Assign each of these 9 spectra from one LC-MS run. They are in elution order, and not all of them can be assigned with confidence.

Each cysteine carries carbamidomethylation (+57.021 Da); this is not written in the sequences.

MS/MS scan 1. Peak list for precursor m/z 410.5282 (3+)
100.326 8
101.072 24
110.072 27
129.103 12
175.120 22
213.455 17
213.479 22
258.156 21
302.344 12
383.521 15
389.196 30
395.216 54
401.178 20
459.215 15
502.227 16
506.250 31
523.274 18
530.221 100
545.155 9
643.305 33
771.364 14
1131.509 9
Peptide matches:
- (+27.99)-TRDEIQHM(+15.99)R, probability 85%
PTMs: formylation on the N-terminus and oxidation on M8 | Mass error: +0.7 ppm
Ions assigned:
100.326 8 ?
101.072 24 immonium Q
110.072 27 immonium H
129.103 12 ?
175.120 22 y1
213.455 17 ?
213.479 22 ?
258.156 21 a2
302.344 12 ?
383.521 15 ?
389.196 30 precursor-CH4SO^3
395.216 54 y3-CH4SO
401.178 20 b3
459.215 15 y3
502.227 16 a4
506.250 31 ?
523.274 18 y4-CH4SO
530.221 100 b4
545.155 9 ?
643.305 33 b5
771.364 14 b6
1131.509 9 ?

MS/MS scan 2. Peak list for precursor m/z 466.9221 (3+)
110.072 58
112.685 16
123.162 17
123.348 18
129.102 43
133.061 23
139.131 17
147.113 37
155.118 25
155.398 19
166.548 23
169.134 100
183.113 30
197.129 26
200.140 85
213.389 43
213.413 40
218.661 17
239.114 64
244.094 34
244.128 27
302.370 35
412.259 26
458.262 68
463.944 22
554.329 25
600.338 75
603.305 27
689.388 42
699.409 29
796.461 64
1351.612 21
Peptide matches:
- NLHTHPVAAPVS(+27.99)K, probability 40%
Ions assigned:
110.072 58 immonium H
112.685 16 ?
123.162 17 ?
123.348 18 ?
129.102 43 y1-H2O
133.061 23 ?
139.131 17 ?
147.113 37 y1
155.118 25 ?
155.398 19 ?
166.548 23 ?
169.134 100 ?
183.113 30 ?
197.129 26 ?
200.140 85 a2
213.389 43 ?
213.413 40 ?
218.661 17 ?
239.114 64 ?
244.094 34 ?
244.128 27 y2-H2O
302.370 35 ?
412.259 26 ?
458.262 68 y4
463.944 22 ?
554.329 25 ?
600.338 75 y6
603.305 27 b5
689.388 42 ?
699.409 29 y7
796.461 64 y8
1351.612 21 ?

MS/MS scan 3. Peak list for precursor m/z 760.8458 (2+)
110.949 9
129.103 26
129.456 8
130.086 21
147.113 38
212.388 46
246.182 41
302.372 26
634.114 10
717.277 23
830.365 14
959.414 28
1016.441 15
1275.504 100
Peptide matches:
- (+27.99)-GSSARDDIEGSGDVK, probability 20%
- GSS(+27.99)ARDDIEGSGDVK, probability 5%
- GS(+27.99)SARDDIEGSGDVK, probability 5%
Ions assigned (top candidate):
110.949 9 ?
129.103 26 y1-H2O
129.456 8 ?
130.086 21 y1-NH3
147.113 38 y1
212.388 46 ?
246.182 41 y2
302.372 26 ?
634.114 10 ?
717.277 23 b7
830.365 14 b8
959.414 28 b9
1016.441 15 b10
1275.504 100 b13

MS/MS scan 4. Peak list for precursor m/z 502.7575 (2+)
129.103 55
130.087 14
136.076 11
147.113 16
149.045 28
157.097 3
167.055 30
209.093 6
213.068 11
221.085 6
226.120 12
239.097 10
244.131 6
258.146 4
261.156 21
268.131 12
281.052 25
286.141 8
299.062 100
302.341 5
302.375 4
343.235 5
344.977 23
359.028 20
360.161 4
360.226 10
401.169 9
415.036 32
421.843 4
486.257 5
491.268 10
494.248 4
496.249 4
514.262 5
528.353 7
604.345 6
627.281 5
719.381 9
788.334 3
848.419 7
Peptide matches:
- (+27.99)-KEDLMVNK, probability 90%
PTMs: formylation on the N-terminus | Mass error: -0.4 ppm
Ions assigned:
129.103 55 a1
130.087 14 y1-NH3
136.076 11 ?
147.113 16 y1
149.045 28 ?
157.097 3 b1
167.055 30 ?
209.093 6 ?
213.068 11 ?
221.085 6 ?
226.120 12 ?
239.097 10 ?
244.131 6 y2-NH3
258.146 4 a2
261.156 21 y2
268.131 12 b2-H2O
281.052 25 ?
286.141 8 b2
299.062 100 ?
302.341 5 ?
302.375 4 ?
343.235 5 ?
344.977 23 ?
359.028 20 ?
360.161 4 internal DLM
360.226 10 y3
401.169 9 b3
415.036 32 ?
421.843 4 ?
486.257 5 ?
491.268 10 y4
494.248 4 precursor-NH3^2
496.249 4 b4-H2O
514.262 5 ?
528.353 7 ?
604.345 6 y5
627.281 5 b5-H2O
719.381 9 y6
788.334 3 ?
848.419 7 y7

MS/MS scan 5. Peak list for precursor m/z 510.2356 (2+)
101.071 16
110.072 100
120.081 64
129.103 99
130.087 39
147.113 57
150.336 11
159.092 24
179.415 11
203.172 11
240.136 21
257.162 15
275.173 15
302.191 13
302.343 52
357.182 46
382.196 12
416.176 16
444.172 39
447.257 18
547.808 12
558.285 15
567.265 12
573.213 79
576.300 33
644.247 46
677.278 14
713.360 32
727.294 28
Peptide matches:
- (+27.99)-MFHEATQK, probability 90%
PTMs: formylation on the N-terminus | Mass error: +2.4 ppm
Ions assigned:
101.071 16 immonium Q
110.072 100 immonium H
120.081 64 immonium F
129.103 99 y1-H2O
130.087 39 y1-NH3
147.113 57 y1
150.336 11 ?
159.092 24 ?
179.415 11 ?
203.172 11 ?
240.136 21 ?
257.162 15 y2-H2O
275.173 15 y2
302.191 13 ?
302.343 52 ?
357.182 46 y6^2
382.196 12 ?
416.176 16 a3
444.172 39 b3
447.257 18 y4
547.808 12 ?
558.285 15 y5-H2O
567.265 12 ?
573.213 79 b4
576.300 33 y5
644.247 46 b5
677.278 14 ?
713.360 32 y6
727.294 28 b6-H2O

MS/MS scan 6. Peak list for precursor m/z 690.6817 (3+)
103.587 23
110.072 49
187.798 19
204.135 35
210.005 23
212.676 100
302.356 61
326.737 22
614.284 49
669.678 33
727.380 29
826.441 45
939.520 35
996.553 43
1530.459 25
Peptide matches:
- (+27.99)-RSENVIVLGHDGSVVEM(+15.99)GK, probability 25%
- RS(+27.99)ENVIVLGHDGSVVEM(+15.99)GK, probability 10%
Ions assigned (top candidate):
103.587 23 ?
110.072 49 immonium H
187.798 19 ?
204.135 35 y2
210.005 23 ?
212.676 100 ?
302.356 61 ?
326.737 22 ?
614.284 49 b5
669.678 33 ?
727.380 29 b6
826.441 45 b7
939.520 35 b8
996.553 43 b9
1530.459 25 ?

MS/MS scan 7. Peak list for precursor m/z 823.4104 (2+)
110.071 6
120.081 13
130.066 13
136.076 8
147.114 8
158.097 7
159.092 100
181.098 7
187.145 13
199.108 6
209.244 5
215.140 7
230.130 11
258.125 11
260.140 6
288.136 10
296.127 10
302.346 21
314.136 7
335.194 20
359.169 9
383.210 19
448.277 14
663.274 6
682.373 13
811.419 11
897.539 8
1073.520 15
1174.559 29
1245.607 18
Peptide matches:
- LTWATS(+27.99)FESFLSTK, probability 85%
PTMs: formylation on S6 | Mass error: +1.6 ppm
Ions assigned:
110.071 6 ?
120.081 13 immonium F
130.066 13 ?
136.076 8 ?
147.114 8 y1
158.097 7 ?
159.092 100 immonium W
181.098 7 ?
187.145 13 a2
199.108 6 ?
209.244 5 ?
215.140 7 b2
230.130 11 internal WA-CO
258.125 11 internal WA
260.140 6 internal TW-CO
288.136 10 internal TW
296.127 10 ?
302.346 21 ?
314.136 7 ?
335.194 20 y3
359.169 9 ?
383.210 19 b3-H2O
448.277 14 y4
663.274 6 ?
682.373 13 y6
811.419 11 y7
897.539 8 ?
1073.520 15 y9
1174.559 29 y10
1245.607 18 y11

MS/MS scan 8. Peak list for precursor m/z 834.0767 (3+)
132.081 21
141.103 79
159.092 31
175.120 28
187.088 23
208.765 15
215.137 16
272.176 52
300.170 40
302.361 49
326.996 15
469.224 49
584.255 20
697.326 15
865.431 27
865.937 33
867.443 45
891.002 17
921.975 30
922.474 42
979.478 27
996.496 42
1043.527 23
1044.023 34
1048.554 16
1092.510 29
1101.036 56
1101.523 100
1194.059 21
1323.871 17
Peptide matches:
- LWDQDIAIAGTGQIEGLLDYMR and a sodium ion in place of a proton (+21.982 Da), position not fixed by the fragments, probability 90%
Ions assigned:
132.081 21 ?
141.103 79 ?
159.092 31 immonium W
175.120 28 y1
187.088 23 ?
208.765 15 ?
215.137 16 ?
272.176 52 a2
300.170 40 b2
302.361 49 ?
326.996 15 ?
469.224 49 y3
584.255 20 y4
697.326 15 y5
865.431 27 y16^2
865.937 33 y16^2 M+1
867.443 45 y7
891.002 17 ?
921.975 30 y17^2
922.474 42 y17^2 M+1
979.478 27 y18^2
996.496 42 ?
1043.527 23 y19^2
1044.023 34 y19^2 M+1
1048.554 16 ?
1092.510 29 y20-NH3^2
1101.036 56 y20^2
1101.523 100 ?
1194.059 21 y21^2
1323.871 17 ?

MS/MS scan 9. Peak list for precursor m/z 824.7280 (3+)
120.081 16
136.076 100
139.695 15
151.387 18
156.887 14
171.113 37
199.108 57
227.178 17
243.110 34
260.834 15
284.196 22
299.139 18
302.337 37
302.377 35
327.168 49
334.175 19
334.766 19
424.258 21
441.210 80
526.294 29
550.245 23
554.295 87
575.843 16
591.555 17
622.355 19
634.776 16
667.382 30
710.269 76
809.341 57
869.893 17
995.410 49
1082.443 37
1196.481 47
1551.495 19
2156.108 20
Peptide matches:
- (+27.99)-AVQNIILGIYYNSGEVCCAGSR, probability 90%
PTMs: formylation on the N-terminus | Mass error: +2.0 ppm
Ions assigned:
120.081 16 ?
136.076 100 immonium Y
139.695 15 ?
151.387 18 ?
156.887 14 ?
171.113 37 a2
199.108 57 b2
227.178 17 internal II
243.110 34 internal QN
260.834 15 ?
284.196 22 internal ILG
299.139 18 ?
302.337 37 ?
302.377 35 ?
327.168 49 b3
334.175 19 internal GIY
334.766 19 ?
424.258 21 ?
441.210 80 b4
526.294 29 ?
550.245 23 y5
554.295 87 b5
575.843 16 ?
591.555 17 ?
622.355 19 ?
634.776 16 ?
667.382 30 b6
710.269 76 y6
809.341 57 y7
869.893 17 ?
995.410 49 y9
1082.443 37 y10
1196.481 47 y11
1551.495 19 ?
2156.108 20 ?

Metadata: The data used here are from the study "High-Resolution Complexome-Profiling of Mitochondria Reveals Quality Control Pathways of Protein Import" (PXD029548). The sample was taken from Saccharomyces cerevisiae. Recorded for this sample: material: isolated mitochondria; extract: digitonin-solubilised protein complexes, blue native gel slice; fraction: gel slice 113. The protease used was trypsin. Measured on Orbitrap Exploris 480.